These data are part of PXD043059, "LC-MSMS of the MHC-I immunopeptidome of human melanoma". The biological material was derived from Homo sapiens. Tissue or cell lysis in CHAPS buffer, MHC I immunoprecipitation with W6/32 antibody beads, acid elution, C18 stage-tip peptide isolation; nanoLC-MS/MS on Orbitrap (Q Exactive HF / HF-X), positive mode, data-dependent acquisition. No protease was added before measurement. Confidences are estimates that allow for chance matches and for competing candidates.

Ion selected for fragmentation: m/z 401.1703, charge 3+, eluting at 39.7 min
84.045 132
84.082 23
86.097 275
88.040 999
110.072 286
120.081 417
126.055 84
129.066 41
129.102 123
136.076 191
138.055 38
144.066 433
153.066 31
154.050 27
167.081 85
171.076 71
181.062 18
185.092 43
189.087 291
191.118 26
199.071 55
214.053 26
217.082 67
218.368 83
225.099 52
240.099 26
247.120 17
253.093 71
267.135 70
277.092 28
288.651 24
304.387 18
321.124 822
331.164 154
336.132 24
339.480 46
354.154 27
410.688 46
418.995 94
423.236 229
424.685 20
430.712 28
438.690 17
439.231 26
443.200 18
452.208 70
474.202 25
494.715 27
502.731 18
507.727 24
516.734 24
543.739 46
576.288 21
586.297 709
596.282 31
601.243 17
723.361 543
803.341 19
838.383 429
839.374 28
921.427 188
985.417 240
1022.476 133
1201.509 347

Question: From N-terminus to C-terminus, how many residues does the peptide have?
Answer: 9 amino acid residues.

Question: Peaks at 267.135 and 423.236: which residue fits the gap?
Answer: Subtraction gives 156.101, which matches the residue mass of arginine (R) (156.101).

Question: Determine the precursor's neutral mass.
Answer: 1200.489 Da = 3 × (m/z − 1.00728).

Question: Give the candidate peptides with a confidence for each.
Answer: DTM[Oxidation]DHYRTF
ID confidence: 99%

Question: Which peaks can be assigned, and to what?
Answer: {"y2": 267.14, "y3": 423.24, "y4": 586.30, "y5": 723.36, "y6": 838.38, "y7": 985.42, "y8^2": 543.74, "b2": 217.08, "y6-H2O^2": 410.69, "y7-CH4SO": 921.43, "y8-CH4SO": 1022.48, "b2-H2O": 199.07, "a1": 88.04, "a2": 189.09, "internal DH-CO": 225.10, "internal DH": 253.09, "imm. H": 110.07, "imm. F": 120.08, "imm. Y": 136.08}

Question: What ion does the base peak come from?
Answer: m/z 88.040 is a1: the first residue (D), charge 1+, minus CO.

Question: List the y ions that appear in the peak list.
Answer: y2, y3, y4, y5, y6, y7 and y8.

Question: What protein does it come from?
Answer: Acidic fibroblast growth factor intracellular-binding protein (FIBP, O43427), residues 55 to 63.